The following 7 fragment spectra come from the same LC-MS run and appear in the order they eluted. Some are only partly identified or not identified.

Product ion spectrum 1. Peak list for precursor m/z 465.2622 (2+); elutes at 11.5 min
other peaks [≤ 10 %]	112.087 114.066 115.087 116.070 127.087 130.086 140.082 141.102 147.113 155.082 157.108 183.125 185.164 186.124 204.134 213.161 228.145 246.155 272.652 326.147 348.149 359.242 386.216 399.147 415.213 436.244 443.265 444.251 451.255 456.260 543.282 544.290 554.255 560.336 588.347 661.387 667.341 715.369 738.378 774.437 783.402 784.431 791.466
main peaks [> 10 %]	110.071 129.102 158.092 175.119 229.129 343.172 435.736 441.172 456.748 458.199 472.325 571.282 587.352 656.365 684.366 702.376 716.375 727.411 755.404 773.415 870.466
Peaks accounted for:
y1	175.119
y2	246.155
y3	359.242
y4	472.325
y5	587.352
y6	702.376
y7	773.415
b2	228.145
b3	343.172
b4	458.199
b5	571.282
b6	684.366
b7	755.404
y1-H2O	157.108
y1-NH3	158.092
y2-NH3	229.129
b3-NH3	326.147
b4-NH3	441.172
b5-NH3	554.255
b6-NH3	667.341
b7-NH3	738.378
a7	727.411
precursor-H2O^2	456.260
precursor-NH3^2	456.748
R-NH3 immonium	112.087
Putative peptide: RADDLIAR
Confidence: 0.99
Molecular formula: C38H68N14O13; Calculated mass: 928.5090 Da; Bond coverage: 7 of 7; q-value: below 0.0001; Protein: ABC transporter related (Amuc_0358, B2UMZ1); Position in protein: 113-120; Measured neutral mass: 928.510 Da

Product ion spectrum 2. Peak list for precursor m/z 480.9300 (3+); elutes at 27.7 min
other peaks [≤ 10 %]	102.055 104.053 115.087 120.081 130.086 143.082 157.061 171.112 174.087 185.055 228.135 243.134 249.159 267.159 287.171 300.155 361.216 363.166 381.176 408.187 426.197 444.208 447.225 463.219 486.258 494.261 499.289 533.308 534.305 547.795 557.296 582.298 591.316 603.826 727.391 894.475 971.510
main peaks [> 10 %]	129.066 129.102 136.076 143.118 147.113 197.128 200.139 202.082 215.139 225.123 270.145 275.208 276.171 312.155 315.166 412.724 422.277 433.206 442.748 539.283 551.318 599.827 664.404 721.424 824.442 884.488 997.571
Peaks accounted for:
y1	147.113
y2	275.208
y3	422.277
y4	551.318
y5	664.404
y6	721.424
y6^2	361.216
y7	884.488
y7^2	442.748
y8	997.571
y8^2	499.289
y10^2	599.827
b2	243.134
b4	444.208
b5	557.296
y1-H2O	129.102
y1-NH3	130.086
y4-H2O	533.308
y4-H2O^2	267.159
y9-NH3^2	547.795
y10-NH3^2	591.316
b2-H2O	225.123
b3-H2O	312.155
b4-H2O	426.197
b5-H2O	539.283
a1	102.055
a2	215.139
int(GI-CO)	143.118
int(GI)	171.112
int(SN-CO)	174.087
int(NI-CO)	200.139
int(SN)	202.082
int(NI)	228.135
int(FK)	276.171
int(GIE)	300.155
int(ISN)	315.166
int(GIEF)	447.225
int(YGIE)	463.219
F immonium	120.081
Y immonium	136.076
Putative peptide: EISNIYGIEFKK
Confidence: 0.99
Molecular formula: C67H105N15O20; Calculated mass: 1439.7660 Da; Bond coverage: 9 of 11; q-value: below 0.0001; Protein: DUF7088 domain-containing protein (Amuc_0005, B2UL63); Position in protein: 130-141; Measured neutral mass: 1439.768 Da

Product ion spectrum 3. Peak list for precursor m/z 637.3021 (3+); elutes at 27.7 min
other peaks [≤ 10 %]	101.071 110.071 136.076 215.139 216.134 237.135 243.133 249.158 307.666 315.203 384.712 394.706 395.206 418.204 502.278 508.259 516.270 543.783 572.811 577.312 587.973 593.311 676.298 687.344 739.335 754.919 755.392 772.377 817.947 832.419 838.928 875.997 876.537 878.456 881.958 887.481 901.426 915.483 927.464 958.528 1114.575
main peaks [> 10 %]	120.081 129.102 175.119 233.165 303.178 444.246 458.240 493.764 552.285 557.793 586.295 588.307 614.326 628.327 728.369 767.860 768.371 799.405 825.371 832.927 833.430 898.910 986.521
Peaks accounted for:
y1	175.119
y9^2	552.285
y13^2	767.860
y14^2	825.371
y15^2	898.910
a2	233.165
F immonium	120.081
Putative peptide: IFDCVNDPRNMETSIR
Confidence: 0.90
Molecular formula: C79H128N24O27S2; Calculated mass: 1908.8822 Da; Bond coverage: 5 of 15; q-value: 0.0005; Protein: Methylmalonyl-CoA carboxytransferase (Amuc_2034, B2UP73); Position in protein: 115-130; Measured neutral mass: 1908.884 Da

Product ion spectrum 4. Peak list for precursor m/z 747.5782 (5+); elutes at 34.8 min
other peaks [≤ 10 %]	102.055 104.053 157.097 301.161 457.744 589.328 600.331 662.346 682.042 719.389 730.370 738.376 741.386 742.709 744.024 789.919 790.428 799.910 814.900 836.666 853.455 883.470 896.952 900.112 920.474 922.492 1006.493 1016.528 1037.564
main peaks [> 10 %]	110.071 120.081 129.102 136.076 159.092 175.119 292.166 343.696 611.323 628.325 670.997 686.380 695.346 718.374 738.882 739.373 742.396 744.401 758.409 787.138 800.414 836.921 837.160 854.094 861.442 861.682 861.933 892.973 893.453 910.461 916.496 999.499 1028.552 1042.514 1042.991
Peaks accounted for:
y1	175.119
y8^2	457.744
y11^2	611.323
y13^2	718.374
y14^2	799.910
y17^3	670.997
y22^3	854.094
y26^3	999.499
b2	292.166
b7	853.455
b9	1037.564
y7-NH3	800.414
E immonium	102.055
H immonium	110.071
F immonium	120.081
Y immonium	136.076
W immonium	159.092
Putative peptide: YKVSLFDALHPLSDHPEWYVDGLHPTEQGARR
Confidence: 0.90
Molecular formula: C170H249N47O49; Calculated mass: 3732.8437 Da; Bond coverage: 11 of 31; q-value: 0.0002; Protein: Lipolytic protein G-D-S-L family (Amuc_0455, B2UNI1); Position in protein: 192-223; Measured neutral mass: 3732.855 Da

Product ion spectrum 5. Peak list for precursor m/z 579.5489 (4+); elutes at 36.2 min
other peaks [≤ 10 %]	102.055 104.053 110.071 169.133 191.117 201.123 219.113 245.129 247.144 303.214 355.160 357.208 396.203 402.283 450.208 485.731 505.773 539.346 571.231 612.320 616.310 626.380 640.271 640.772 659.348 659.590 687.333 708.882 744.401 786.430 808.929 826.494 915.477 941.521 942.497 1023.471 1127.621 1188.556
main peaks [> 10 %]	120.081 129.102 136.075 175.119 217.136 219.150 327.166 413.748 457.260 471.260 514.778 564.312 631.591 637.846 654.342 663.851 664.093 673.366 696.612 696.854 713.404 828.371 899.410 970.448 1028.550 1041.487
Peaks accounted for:
y1	175.119
y2	303.214
y3	402.283
y4	539.346
y5	626.380
y6	713.404
y6^2	357.208
y7	826.494
y7^2	413.748
y8	941.521
y8^2	471.260
y9	1028.550
y9^2	514.778
y10	1127.621
y10^2	564.312
y11^2	637.846
y12^2	673.366
y13^2	708.882
y14^2	744.401
y15^2	808.929
y18^3	654.342
b4	355.160
b6	571.231
b8	828.371
b9	899.410
b9^2	450.208
b10	970.448
b10^2	485.731
b11	1041.487
b12	1188.556
y9-H2O^2	505.773
b11-H2O	1023.471
a4	327.166
int(AF-CO)	191.117
int(IS)	201.123
int(AF)	219.113
int(FV-CO)	219.150
int(FV)	247.144
E immonium	102.055
H immonium	110.071
F immonium	120.081
Putative peptide: [Gln->pyro-Glu]-QSGVDTKEAAAFVSDISSHVKR
Confidence: 0.99
Molecular formula: C99H159N29O35; Calculated mass: 2314.1553 Da; Bond coverage: 17 of 21; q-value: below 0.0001; Protein: Phosphoribosylformylglycinamidine cyclo-ligase (Amuc_0457, B2UNI3); Position in protein: 9-30; Measured neutral mass: 2314.166 Da

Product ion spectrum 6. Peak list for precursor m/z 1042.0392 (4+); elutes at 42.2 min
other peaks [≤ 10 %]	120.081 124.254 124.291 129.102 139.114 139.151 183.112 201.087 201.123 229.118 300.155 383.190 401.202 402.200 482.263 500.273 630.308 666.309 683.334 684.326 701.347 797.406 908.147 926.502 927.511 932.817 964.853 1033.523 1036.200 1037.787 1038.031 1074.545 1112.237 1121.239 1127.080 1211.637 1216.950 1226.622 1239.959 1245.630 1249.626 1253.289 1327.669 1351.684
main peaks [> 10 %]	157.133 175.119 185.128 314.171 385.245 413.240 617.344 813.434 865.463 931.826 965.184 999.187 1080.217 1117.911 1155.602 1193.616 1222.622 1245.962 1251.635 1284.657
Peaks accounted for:
y1	175.119
y11^2	617.344
y17^2	926.502
y22^3	813.434
y24^3	865.463
y25^3	908.147
y26^3	931.826
y27^3	964.853
y28^3	999.187
y30^3	1080.217
y31^3	1117.911
y32^3	1155.602
y33^3	1193.616
y34^3	1222.622
y35^3	1251.635
y36^3	1284.657
y37^3	1327.669
b2	185.128
b3	314.171
b4	413.240
b5	500.273
b7	701.347
b9	927.511
b7-H2O	683.334
b7-NH3	684.326
b8-NH3	797.406
a2	157.133
a4	385.245
precursor-NH3^4	1037.787
int(AE)	201.087
int(EV-CO)	201.123
int(EV)	229.118
int(AEV)	300.155
int(SSNI)	402.200
F immonium	120.081
y27^3+i	965.184
precursor-NH3^4+i	1038.031
Putative peptide: LAEVSSNIIDQCVAQGVPFGREYGGLLDNRSFGGAQLKR
Confidence: 0.90
Molecular formula: C181H290N54O57S; Calculated mass: 4164.1175 Da; Bond coverage: 17 of 38; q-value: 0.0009; Protein: succinate dehydrogenase (Amuc_0985, B2UQS9); Position in protein: 124-162; Measured neutral mass: 4164.128 Da

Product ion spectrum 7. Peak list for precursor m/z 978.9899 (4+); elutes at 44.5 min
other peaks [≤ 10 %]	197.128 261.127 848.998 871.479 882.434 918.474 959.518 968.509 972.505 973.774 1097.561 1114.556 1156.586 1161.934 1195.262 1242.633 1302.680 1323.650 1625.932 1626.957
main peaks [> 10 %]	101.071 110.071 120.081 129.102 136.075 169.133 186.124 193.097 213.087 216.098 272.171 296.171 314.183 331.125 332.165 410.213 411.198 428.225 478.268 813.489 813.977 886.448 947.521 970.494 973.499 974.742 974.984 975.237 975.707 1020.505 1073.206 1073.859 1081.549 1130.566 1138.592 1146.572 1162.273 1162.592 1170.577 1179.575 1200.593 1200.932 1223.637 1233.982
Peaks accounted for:
y4	478.268
y31^3	1162.592
y32^3	1200.593
b4	314.183
b5	428.225
y1-H2O	129.102
y10-H2O	1179.575
b4-H2O	296.171
b5-H2O	410.213
b5-NH3	411.198
a2	101.071
precursor-NH3^4	974.742
H immonium	110.071
F immonium	120.081
Y immonium	136.075
y32^3+i	1200.932
Putative peptide: GAGKNPTASAVISDIITAMRESRYPEYHTGFNPYAK
Confidence: 0.60
Measured neutral mass: 3911.930 Da

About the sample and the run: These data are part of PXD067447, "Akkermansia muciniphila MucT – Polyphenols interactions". The biological material was derived from Akkermansia muciniphila ATCC BAA-835. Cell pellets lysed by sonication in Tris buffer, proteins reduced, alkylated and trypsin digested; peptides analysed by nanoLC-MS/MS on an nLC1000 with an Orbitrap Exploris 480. The sample: strain: MucT (ATCC BAA-835); material: cells; medium: basal medium; treatment: vehicle control; time: 21 h. Digestion: trypsin. Run on Orbitrap Exploris 480, fragmented with HCD.